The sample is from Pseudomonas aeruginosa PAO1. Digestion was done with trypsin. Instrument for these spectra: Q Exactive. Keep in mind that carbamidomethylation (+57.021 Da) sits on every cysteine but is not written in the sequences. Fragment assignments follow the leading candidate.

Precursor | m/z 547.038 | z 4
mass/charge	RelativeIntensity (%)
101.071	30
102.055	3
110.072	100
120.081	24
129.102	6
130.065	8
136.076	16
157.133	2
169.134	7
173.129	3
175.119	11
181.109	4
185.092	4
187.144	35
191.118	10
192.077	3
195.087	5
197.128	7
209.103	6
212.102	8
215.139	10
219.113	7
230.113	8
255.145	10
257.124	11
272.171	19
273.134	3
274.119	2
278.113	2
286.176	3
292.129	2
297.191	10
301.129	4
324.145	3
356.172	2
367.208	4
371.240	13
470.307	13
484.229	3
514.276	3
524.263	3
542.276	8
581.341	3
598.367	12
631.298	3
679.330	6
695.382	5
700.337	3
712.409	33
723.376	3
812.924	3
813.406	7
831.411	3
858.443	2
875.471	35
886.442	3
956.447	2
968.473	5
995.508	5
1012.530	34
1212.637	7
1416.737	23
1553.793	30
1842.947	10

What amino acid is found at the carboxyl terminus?
The residue is arginine (R).

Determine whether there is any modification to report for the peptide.
No, none.

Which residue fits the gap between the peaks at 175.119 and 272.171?
The gap equals 97.052 and corresponds to proline (P), which has a residue mass of 97.053.

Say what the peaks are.
175.12 → y1 +R
272.17 → y2 +P
371.24 → y3 +V
470.31 → y4 +V
598.37 → y5 +Q
712.41 → y6 +N
875.47 → y7 +Y
1012.53 → y8 +H
1212.64 → y10 +SI
1416.74 → y12 +GF
1553.79 → y13 +H
812.92 → y14 2+ +A
542.28 → y14 3+
1842.95 → y16 +AF
230.11 → b3 +GAT
255.15 → y2-NH3
581.34 → y5-NH3
695.38 → y6-NH3
858.44 → y7-NH3
995.51 → y8-NH3
212.10 → b3-H2O
101.07 → a2
169.13 → internal VP-CO
181.11 → internal AH-CO
187.14 → internal TL-CO
191.12 → internal AF-CO
195.09 → internal HG
197.13 → internal VP
209.10 → internal AH
215.14 → internal TL
219.11 → internal AF
273.13 → internal HY-CO
274.12 → internal GFS-H2O
278.11 → internal YN
286.18 → internal ATL
292.13 → internal GFS
301.13 → internal HY
356.17 → internal FAH
110.07 → immonium H
120.08 → immonium F
136.08 → immonium Y

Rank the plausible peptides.
GATLAFAHGFSIHYNQVVPR (0.99)

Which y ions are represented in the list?
y1, y2, y3, y4, y5, y6, y7, y8, y10, y12, y13, y14 and y16.